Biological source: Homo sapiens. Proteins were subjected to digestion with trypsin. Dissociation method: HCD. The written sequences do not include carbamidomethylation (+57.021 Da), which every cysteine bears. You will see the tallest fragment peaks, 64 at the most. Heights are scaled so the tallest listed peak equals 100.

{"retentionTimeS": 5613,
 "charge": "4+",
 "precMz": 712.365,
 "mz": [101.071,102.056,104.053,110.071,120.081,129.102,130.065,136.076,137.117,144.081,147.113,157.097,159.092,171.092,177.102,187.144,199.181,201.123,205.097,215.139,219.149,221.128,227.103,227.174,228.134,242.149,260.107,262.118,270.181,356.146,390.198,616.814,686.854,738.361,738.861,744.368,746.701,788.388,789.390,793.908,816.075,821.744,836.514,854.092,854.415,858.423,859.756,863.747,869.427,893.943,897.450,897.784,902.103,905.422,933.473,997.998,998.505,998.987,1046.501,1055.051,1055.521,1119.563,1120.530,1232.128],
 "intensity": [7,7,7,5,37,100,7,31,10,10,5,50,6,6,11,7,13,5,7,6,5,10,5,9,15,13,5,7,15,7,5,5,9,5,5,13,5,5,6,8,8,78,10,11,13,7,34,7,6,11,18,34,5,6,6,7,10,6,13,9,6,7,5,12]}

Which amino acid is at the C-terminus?
That is lysine (K).

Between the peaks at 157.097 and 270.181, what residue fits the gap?
Gap 113.084: leucine or isoleucine (L/I), residue mass 113.084.

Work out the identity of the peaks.
147.113  y_1
390.198  y_3
905.422  y_7
738.361  y_12++
869.427  y_14++
933.473  y_15++
997.998  y_16++
789.390  y_19+++
821.744  y_20+++
859.756  y_21+++
897.450  y_22+++
157.097  b_1
270.181  b_2
129.102  a_1
227.103  int. PE
228.134  int. LN
356.146  int. PEE
102.056  imm. E
136.076  imm. Y
738.861  y_12++ isotope
897.784  y_22+++ isotope
998.505  y_16++ isotope

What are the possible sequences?
1. (carb)-ILNPEEIEKYVAEIEKEKEENEK: 0.99

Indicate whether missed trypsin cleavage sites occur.
3 (after K9, K16 and K18).